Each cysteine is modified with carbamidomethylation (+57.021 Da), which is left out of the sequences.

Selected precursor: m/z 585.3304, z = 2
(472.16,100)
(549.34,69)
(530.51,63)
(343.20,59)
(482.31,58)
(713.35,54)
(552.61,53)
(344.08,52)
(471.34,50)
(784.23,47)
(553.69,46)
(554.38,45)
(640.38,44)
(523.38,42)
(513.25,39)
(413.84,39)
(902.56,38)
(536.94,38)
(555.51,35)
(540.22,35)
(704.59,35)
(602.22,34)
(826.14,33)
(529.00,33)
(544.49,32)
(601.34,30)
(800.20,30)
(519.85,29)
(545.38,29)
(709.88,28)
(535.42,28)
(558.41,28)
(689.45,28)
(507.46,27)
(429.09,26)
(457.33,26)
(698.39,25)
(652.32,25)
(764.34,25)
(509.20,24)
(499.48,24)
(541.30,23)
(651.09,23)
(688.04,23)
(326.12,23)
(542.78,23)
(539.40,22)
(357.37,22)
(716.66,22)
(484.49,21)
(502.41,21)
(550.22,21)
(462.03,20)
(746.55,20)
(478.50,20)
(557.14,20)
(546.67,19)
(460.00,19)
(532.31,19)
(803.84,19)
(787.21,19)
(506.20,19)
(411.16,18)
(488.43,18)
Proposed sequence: IDDLKIEPAR
Chance of being right: 0.98
Monoisotopic mass: 1168.6452 Da
Mass error: +0.9 ppm
Share of listed intensity explained: 21%
Bond coverage: 6 of 9
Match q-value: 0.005
Precursor neutral mass: 1168.646 Da
Assigned peaks:
(472.16,100) "y4"
(549.34,69) "unknown"
(530.51,63) "unknown"
(343.20,59) "y3"
(482.31,58) "unknown"
(713.35,54) "y6"
(552.61,53) "unknown"
(344.08,52) "unknown"
(471.34,50) "y8(2+)"
(784.23,47) "unknown"
(553.69,46) "unknown"
(554.38,45) "unknown"
(640.38,44) "unknown"
(523.38,42) "unknown"
(513.25,39) "unknown"
(413.84,39) "y7(2+)"
(902.56,38) "unknown"
(536.94,38) "unknown"
(555.51,35) "unknown"
(540.22,35) "unknown"
(704.59,35) "unknown"
(602.22,34) "unknown"
(826.14,33) "unknown"
(529.00,33) "y9(2+)"
(544.49,32) "unknown"
(601.34,30) "unknown"
(800.20,30) "unknown"
(519.85,29) "unknown"
(545.38,29) "unknown"
(709.88,28) "unknown"
(535.42,28) "unknown"
(558.41,28) "unknown"
(689.45,28) "unknown"
(507.46,27) "unknown"
(429.09,26) "a4"
(457.33,26) "unknown"
(698.39,25) "b6"
(652.32,25) "unknown"
(764.34,25) "unknown"
(509.20,24) "unknown"
(499.48,24) "unknown"
(541.30,23) "unknown"
(651.09,23) "unknown"
(688.04,23) "unknown"
(326.12,23) "b3-H2O or y3-NH3"
(542.78,23) "unknown"
(539.40,22) "unknown"
(357.37,22) "y6(2+)"
(716.66,22) "unknown"
(484.49,21) "unknown"
(502.41,21) "unknown"
(550.22,21) "unknown"
(462.03,20) "unknown"
(746.55,20) "unknown"
(478.50,20) "unknown"
(557.14,20) "unknown"
(546.67,19) "unknown"
(460.00,19) "unknown"
(532.31,19) "unknown"
(803.84,19) "unknown"
(787.21,19) "unknown"
(506.20,19) "unknown"
(411.16,18) "unknown"
(488.43,18) "unknown"

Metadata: This sample is of Saccharomyces cerevisiae origin. The study asks whether the yeast Hsp70 chaperone Ssa1 is differentially post-translationally modified after heat shock. Ssa1 from unstressed and heat-shocked (37 °C, 30 min) cells was analysed by LC-MS/MS. Interactomes of acetylation-mimic (4Q) and non-acetylatable (4R) Ssa1 mutants were compared by 18O-labelling quantitative proteomics. His6-Ssa1 affinity purification; SDS-PAGE gel plug, reduction, alkylation, trypsin digestion; C8 trap and C18 nano-LC 90 min gradient; Q Exactive Orbitrap data-dependent HCD MS/MS; MaxQuant LFQ. Digest: trypsin. Expect fragment mass errors of up to 0.5 m/z.